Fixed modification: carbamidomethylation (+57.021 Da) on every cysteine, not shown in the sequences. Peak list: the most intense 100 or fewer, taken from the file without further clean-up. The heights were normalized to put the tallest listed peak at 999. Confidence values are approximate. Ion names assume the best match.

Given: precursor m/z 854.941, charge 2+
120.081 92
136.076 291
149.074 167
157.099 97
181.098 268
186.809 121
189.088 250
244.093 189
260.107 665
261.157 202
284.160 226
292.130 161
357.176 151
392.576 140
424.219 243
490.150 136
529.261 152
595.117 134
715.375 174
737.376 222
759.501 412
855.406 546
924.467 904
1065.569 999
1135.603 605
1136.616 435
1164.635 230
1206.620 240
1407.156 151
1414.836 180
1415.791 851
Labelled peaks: 136.076 (imm. Y) | 189.088 (b2) | 261.157 (y2) | 284.160 (b3-H2O) | 357.176 (int(LDQ)) | 424.219 (y3) | 737.376 (y6) | 1065.569 (y9) | 1164.635 (y10)
Proposed sequence: TSLDQVTNLAEIYNK (90%)
PTMs: none
Formula: C74H121N19O27
Monoisotopic mass: 1707.8679 Da
Explained intensity: 29%
Bonds covered: 6 of 14
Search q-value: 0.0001
Protein's organism: Trichoplusia ni
Order not shown by the fragments: T1-S2, L3-Q5, T7-L9, A10-I12, N14-K15

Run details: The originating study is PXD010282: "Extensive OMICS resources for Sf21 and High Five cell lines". Species in the dataset: Spodoptera frugiperda and Trichoplusia ni. Sample details: strain: High Five; material: cells; extract: tryptic peptides, high pH reversed-phase prefractionated; method: MaxQuant Andromeda peak list, HCD FTMS. The proteins were cleaved with trypsin. Fragments with a clear isotope pattern were recalculated as singly charged ions.